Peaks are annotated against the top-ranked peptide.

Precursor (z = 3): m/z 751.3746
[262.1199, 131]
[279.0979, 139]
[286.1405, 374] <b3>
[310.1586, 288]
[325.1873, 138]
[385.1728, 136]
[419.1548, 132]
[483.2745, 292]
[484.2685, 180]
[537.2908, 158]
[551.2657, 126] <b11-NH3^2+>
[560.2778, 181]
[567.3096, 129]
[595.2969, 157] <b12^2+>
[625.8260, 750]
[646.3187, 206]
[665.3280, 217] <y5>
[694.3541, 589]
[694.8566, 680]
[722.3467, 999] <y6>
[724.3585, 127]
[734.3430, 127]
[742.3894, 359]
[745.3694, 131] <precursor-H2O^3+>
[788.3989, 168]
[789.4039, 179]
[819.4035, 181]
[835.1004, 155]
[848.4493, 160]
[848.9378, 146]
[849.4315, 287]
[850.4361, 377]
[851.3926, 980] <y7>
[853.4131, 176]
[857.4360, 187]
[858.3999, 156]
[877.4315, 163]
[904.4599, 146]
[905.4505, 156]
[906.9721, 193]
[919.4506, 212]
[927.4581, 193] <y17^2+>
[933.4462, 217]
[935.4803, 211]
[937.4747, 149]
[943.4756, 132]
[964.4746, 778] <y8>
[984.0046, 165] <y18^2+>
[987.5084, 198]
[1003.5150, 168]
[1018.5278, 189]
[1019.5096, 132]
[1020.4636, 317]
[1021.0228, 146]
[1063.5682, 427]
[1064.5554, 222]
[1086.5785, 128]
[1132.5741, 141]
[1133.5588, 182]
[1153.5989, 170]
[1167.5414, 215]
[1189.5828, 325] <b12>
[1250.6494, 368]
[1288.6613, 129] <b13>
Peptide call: EGVLGAYKDNAAVIEGFEVDR
Confidence: probable
Mods: none
Formula: C99H154N26O34
Error: -4.5 ppm
Intensity explained: 28%
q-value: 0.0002
Source protein: Phosphoribosylformylglycinamidine synthase (purL, Q1D9V4)
Protein positions: 253-273
Neutral mass: 2251.102 Da
Residues the ladder does not order: E1-V3, G5-A12, F17-R21

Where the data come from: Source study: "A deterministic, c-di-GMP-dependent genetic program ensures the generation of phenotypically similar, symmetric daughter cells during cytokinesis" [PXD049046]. The sample under study is from Myxococcus xanthus. The sample: material: cells; treatment: biotin 100 µM and cephalexin 35 µg/ml; time: 4 h; medium: 1% CTT liquid medium; extract: streptavidin enrichment of biotinylated proteins, on-bead tryptic digest. Protease: trypsin. MS2 spectra: HCD, acquired on Orbitrap Exploris 480.